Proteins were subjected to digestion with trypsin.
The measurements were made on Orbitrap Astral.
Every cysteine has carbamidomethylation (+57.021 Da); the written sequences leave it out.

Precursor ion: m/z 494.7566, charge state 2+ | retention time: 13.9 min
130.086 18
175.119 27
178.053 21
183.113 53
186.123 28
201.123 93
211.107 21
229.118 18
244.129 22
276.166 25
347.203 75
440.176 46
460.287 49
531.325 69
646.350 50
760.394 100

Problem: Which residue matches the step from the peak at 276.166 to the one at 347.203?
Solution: The spacing comes out at 71.037. That corresponds to alanine (A), residue mass 71.037.

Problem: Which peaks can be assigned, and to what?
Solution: 175.119 y1, 276.166 y2, 347.203 y3, 460.287 y4, 531.325 y5, 646.350 y6, 760.394 y7, 229.118 b2, 211.107 b2-H2O, 440.176 b4-H2O, 201.123 a2

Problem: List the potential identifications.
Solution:
1. EVNDALATR - very high

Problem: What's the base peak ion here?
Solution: At m/z 760.394: y7, corresponding to the last 7 residues (NDALATR), charge 1+.